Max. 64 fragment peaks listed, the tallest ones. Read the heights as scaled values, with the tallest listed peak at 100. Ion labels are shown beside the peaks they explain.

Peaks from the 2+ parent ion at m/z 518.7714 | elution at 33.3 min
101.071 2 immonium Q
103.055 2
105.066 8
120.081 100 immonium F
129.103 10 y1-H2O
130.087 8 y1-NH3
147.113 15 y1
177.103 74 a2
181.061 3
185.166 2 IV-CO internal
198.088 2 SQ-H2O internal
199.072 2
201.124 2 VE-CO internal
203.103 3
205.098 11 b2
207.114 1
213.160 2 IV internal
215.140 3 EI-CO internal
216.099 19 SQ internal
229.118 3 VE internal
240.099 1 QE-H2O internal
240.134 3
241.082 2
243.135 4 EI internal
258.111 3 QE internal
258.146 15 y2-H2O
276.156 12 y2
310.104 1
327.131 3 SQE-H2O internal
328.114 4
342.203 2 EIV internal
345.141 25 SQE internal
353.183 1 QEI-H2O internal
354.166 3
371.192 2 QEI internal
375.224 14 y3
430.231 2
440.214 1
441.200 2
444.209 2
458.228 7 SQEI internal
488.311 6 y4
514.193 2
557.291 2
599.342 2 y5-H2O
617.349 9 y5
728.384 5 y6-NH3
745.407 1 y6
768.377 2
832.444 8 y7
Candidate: GFSQEIVEK
Conf.: 0.99
Not ruled out: none found
Monoisotopic mass: 1035.5237 Da; Precursor error: +4.4 ppm; Bonds covered: 7 of 8; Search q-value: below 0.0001; Observed mass: 1035.528 Da

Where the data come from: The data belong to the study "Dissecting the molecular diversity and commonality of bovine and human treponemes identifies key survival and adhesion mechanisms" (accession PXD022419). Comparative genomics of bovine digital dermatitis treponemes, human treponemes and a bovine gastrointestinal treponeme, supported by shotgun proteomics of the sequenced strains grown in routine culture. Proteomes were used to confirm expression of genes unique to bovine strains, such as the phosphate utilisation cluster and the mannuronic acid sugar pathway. Proteins were cut into peptides with trypsin. Data were collected on Q Exactive.